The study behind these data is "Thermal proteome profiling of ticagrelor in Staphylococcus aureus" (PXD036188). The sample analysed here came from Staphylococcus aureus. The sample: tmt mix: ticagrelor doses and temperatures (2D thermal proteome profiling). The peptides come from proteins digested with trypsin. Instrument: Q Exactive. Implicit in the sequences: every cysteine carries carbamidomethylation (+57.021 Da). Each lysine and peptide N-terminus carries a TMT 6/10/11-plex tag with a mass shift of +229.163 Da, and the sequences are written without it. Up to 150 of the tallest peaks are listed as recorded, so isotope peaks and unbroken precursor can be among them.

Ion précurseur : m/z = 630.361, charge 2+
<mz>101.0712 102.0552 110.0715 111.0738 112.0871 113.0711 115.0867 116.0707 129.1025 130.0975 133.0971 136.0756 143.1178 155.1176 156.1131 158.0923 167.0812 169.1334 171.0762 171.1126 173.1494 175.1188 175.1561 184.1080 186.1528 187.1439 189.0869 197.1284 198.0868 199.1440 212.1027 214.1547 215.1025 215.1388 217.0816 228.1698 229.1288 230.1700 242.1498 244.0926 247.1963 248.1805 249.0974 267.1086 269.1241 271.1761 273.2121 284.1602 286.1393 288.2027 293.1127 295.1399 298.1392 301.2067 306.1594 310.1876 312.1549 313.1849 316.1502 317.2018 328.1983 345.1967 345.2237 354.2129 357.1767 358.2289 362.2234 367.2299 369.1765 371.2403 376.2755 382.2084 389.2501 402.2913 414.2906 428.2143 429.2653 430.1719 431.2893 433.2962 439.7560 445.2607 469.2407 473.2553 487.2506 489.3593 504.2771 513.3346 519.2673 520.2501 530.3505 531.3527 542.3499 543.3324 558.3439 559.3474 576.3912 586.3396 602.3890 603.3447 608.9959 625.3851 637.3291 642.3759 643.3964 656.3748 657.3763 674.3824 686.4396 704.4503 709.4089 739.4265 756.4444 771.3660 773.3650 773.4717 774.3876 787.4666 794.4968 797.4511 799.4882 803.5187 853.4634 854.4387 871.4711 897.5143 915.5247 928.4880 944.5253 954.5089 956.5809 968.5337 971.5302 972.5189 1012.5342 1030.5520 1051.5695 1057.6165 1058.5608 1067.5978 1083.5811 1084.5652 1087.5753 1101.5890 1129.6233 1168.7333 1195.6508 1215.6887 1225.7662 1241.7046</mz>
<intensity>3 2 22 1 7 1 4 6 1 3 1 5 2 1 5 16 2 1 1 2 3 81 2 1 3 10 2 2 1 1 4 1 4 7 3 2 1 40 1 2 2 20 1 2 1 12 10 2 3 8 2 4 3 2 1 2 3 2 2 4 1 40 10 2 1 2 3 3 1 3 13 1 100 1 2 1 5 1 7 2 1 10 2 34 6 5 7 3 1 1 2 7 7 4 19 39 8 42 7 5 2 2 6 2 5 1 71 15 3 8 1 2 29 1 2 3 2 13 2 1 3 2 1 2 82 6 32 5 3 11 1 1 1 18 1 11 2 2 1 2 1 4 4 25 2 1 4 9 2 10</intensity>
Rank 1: DQLAVDTLR
Est. probability: 99%
Molecular formula: C51[13C]4H95N14[15N]O18
Cleavages seen: 8 of 8
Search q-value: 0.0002
Organism: Staphylococcus aureus
Precursor neutral mass: 1258.707 Da
Annotation: 175.1188 is y1, 288.2027 is y2, 389.2501 is y3, 504.2771 is y4, 603.3447 is y5, 674.3824 is y6, 787.4666 is y7, 915.5247 is y8, 345.1967 is b1, 473.2553 is b2, 586.3396 is b3, 657.3763 is b4, 756.4444 is b5, 871.4711 is b6, 972.5189 is b7, 158.0923 is y1-17, 271.1761 is y2-17, 371.2403 is y3-18, 487.2506 is y4-17, 656.3748 is y6-18, 897.5143 is y8-18, 853.4634 is b6-18, 854.4387 is b6-17, 954.5089 is b7-18, 1067.5978 is b8-18, 317.2018 is a1, 445.2607 is a2, 558.3439 is a3, 944.5253 is a7, 143.1178 is internal AV-28, 171.1126 is internal AV, 187.1439 is internal TL-28, 189.0869 is internal DT-28, 197.1284 is internal TL-18, 214.1547 is internal QL-28, 215.1025 is internal VD, 215.1388 is internal TL, 217.0816 is internal DT, 242.1498 is internal QL, 286.1393 is internal AVD, 298.1392 is internal VDT-18, 313.1849 is internal QLA, 316.1502 is internal VDT, 101.0712 is imm Q, 112.0871 is imm R-17, 230.1700 is tag ion